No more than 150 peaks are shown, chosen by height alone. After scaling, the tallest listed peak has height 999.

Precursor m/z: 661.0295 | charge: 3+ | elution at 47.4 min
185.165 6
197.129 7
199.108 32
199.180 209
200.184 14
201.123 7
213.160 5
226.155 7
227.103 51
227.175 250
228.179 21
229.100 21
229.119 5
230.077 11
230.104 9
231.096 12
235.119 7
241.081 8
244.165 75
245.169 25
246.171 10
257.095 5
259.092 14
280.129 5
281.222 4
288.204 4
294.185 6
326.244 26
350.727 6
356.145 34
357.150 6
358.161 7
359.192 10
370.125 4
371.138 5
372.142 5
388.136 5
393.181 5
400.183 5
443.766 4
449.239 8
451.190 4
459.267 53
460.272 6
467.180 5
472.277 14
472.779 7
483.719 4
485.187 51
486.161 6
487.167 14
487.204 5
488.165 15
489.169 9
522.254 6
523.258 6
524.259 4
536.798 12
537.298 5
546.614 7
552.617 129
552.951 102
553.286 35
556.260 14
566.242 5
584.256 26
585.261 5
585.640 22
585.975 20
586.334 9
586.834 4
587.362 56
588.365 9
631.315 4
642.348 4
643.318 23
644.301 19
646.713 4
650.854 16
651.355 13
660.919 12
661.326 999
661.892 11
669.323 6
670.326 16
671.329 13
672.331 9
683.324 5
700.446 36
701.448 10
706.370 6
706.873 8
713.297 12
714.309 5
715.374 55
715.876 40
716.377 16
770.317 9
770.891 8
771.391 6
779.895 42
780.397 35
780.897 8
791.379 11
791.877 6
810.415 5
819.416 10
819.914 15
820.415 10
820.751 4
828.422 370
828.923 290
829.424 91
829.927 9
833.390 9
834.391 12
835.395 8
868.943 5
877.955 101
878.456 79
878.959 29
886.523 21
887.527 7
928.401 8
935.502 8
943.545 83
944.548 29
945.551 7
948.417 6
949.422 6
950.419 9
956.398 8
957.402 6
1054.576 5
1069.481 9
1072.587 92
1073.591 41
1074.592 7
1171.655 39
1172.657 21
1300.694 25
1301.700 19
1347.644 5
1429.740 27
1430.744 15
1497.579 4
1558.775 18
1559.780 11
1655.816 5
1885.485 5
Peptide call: IIVPEEEVEGWIKGNLR
Match confidence: high, 99%
Monoisotopic mass: 1980.0680 Da
Precursor error: -0.7 ppm
Intensity explained: 66%
Bond coverage: 13 of 16
Order not shown by the fragments: G14-N15, L16-R17
Fragment matches:
185.165  int. IV-CO
197.129  int. VP
199.108  int. PE-CO
199.180  a2
200.184  a2 iso1
201.123  int. EV-CO
213.160  int. IV
227.103  int. PE
227.175  b2
228.179  b2 iso1
229.119  int. EV
231.096  int. EE-CO
241.081  int. EE-H2O
259.092  int. EE
288.204  y2
294.185  y5 2+
326.244  b3
350.727  y6 2+
356.145  int. PEE
357.150  int. PEE iso1
358.161  int. EEV
370.125  int. EEE-H2O
388.136  int. EEE
443.766  y7 2+
459.267  y4
460.272  y4 iso1
472.277  y8 2+
472.779  y8 2+ iso1
485.187  int. PEEE
487.204  int. EEEV
536.798  y9 2+
537.298  y9 2+ iso1
552.617  y14 3+
552.951  y14 3+ iso1
553.286  y14 3+ iso2
584.256  int. PEEEV
585.261  int. PEEEV iso1
585.640  y15 3+
585.975  y15 3+ iso1
586.334  y10 2+
586.834  y10 2+ iso1
587.362  y5
588.365  y5 iso1
650.854  y11 2+
651.355  y11 2+ iso1
700.446  y6
701.448  y6 iso1
706.370  y12-H2O 2+
706.873  y12-H2O 2+ iso1
713.297  int. PEEEVE
715.374  y12 2+
715.876  y12 2+ iso1
716.377  y12 2+ iso2
770.891  y13-H2O 2+
771.391  y13-H2O 2+ iso1
779.895  y13 2+
780.397  y13 2+ iso1
780.897  y13 2+ iso2
819.416  y14-H2O 2+
819.914  y14-NH3 2+
820.415  y14-NH3 2+ iso1
828.422  y14 2+
828.923  y14 2+ iso1
829.424  y14 2+ iso2
829.927  y14 2+ iso3
868.943  y15-H2O 2+
877.955  y15 2+
878.456  y15 2+ iso1
878.959  y15 2+ iso2
886.523  y7
887.527  y7 iso1
943.545  y8
944.548  y8 iso1
945.551  y8 iso2
1054.576  y9-H2O
1072.587  y9
1073.591  y9 iso1
1074.592  y9 iso2
1171.655  y10
1172.657  y10 iso1
1300.694  y11
1301.700  y11 iso1
1429.740  y12
1430.744  y12 iso1
1558.775  y13
1559.780  y13 iso1

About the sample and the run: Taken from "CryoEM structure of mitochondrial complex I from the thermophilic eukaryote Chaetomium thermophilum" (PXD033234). The sample was prepared from Thermochaetoides thermophila. Sample details: material: purified mitochondrial complex I. Proteins were digested with trypsin. Run on Orbitrap Fusion Lumos, fragmented with HCD.